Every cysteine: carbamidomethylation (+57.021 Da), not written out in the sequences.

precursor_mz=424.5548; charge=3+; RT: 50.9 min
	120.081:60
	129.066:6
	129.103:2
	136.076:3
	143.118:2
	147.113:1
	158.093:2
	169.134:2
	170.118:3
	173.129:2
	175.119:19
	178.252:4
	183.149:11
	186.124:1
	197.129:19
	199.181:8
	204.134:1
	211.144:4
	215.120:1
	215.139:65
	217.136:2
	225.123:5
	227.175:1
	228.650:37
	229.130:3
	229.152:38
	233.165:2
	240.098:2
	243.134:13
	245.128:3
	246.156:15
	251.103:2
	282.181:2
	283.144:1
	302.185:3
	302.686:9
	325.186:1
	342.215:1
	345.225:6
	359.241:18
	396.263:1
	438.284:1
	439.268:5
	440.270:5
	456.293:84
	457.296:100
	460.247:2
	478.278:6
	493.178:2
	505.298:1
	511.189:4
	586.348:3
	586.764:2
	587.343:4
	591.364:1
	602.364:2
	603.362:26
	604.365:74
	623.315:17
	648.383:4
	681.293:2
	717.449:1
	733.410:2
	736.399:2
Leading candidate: HGGN[Deamidated]GSIGLGFVR 0.40
Precursor neutral mass: 1270.643 Da
Peaks accounted for: Imm-F 120.081; y1-NH3 158.093; y1 175.119; y4 478.278; b6-H2O 493.178; b6 511.189; y5 591.364; y6 648.383; b8 681.293

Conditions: Material from Moorella thermoacetica ATCC 39073 was analysed. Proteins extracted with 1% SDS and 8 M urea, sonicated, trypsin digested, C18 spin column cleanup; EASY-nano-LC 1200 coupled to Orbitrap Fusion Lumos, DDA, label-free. The sample: strain: ATCC 39073. Enzymatic digestion was performed using trypsin. Acquired on Orbitrap Fusion Lumos with HCD.